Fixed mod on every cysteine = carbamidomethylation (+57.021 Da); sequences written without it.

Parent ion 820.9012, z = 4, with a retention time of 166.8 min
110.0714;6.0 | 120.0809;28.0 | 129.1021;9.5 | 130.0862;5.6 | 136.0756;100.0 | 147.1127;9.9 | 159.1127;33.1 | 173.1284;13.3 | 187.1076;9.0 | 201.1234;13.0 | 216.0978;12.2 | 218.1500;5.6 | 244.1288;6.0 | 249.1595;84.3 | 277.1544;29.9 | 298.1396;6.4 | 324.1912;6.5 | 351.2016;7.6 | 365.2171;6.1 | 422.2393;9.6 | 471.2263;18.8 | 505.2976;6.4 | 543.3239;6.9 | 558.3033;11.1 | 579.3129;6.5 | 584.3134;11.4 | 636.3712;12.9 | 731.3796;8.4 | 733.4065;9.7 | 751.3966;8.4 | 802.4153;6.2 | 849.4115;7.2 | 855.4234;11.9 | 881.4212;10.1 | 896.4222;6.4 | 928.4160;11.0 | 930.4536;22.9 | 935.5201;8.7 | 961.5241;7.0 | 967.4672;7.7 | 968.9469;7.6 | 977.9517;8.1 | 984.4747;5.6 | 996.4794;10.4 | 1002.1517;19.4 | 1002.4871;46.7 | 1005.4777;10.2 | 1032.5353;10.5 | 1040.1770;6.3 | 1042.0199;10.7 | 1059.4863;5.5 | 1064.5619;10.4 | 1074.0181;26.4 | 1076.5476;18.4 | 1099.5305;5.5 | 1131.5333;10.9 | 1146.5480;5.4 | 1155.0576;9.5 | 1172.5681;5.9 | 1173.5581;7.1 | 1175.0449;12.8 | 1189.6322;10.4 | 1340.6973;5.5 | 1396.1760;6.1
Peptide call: unknown
Neutral mass: 3279.576 Da

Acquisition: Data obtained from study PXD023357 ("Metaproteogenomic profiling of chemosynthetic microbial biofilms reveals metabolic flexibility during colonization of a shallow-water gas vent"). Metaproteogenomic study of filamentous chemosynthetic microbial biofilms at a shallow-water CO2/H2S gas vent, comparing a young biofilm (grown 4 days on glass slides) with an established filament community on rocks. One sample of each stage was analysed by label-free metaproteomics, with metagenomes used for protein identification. Experimental condition: organism: microbial mat metagenome (Epsilon- and Gammaproteobacteria); material: filamentous microbial biofilm; setting: shallow-water marine gas vent, about 3 m depth; extract: total protein, Laemmli buffer and urea, in-gel trypsin digest; method: label-free nanoLC-MS/MS, C18, Q Exactive HF, data-dependent acquisition. The proteins were cleaved with trypsin.